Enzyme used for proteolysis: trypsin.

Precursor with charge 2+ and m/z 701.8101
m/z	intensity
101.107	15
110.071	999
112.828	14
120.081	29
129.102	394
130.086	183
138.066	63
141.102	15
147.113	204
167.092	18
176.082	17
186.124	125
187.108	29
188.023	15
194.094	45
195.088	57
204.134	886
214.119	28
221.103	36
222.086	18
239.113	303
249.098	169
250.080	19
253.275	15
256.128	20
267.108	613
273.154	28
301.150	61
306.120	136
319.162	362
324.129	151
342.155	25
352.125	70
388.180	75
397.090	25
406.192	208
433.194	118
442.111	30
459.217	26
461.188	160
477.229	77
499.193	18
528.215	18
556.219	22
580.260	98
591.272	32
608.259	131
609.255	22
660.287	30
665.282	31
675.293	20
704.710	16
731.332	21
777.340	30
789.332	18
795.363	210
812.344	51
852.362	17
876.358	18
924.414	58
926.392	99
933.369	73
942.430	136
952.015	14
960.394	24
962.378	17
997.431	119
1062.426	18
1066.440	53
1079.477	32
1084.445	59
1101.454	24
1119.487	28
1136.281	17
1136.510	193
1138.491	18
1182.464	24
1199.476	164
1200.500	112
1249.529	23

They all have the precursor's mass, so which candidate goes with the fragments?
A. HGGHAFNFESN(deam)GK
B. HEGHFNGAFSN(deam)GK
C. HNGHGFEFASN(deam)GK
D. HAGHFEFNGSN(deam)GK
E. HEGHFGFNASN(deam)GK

Choice E (HEGHFGFNASN(deam)GK). Number of matched b and y ions: 8 for A, 15 for B, 9 for C, 7 for D and 20 for E.

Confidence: 99%
Explained peaks: {"immonium K": 101.107, "immonium H": 110.071, "immonium F": 120.081, "y1-H2O": 129.102, "y1-NH3": 130.086, "y1": 147.113, "internal GH-CO": 167.092, "y2-H2O": 186.124, "y2-NH3": 187.108, "internal GH": 195.088, "y2": 204.134, "a2": 239.113, "b2-H2O": 249.098, "b2": 267.108, "y3-H2O": 301.150, "b3-H2O": 306.120, "y3": 319.162, "b3": 324.129, "internal GHF": 342.155, "y4-H2O": 388.180, "y4": 406.192, "a4": 433.194, "y5-H2O": 459.217, "b4": 461.188, "y5": 477.229, "a5": 580.260, "y6": 591.272, "b5": 608.259, "b6": 665.282, "y8-H2O": 777.340, "y8": 795.363, "b7": 812.344, "y9-H2O": 924.414, "b8": 926.392, "y9": 942.430, "b9": 997.431, "b10-H2O": 1066.440, "y10": 1079.477, "b10": 1084.445, "y11-NH3": 1119.487, "y11": 1136.510, "b11-NH3": 1182.464, "b11": 1199.476}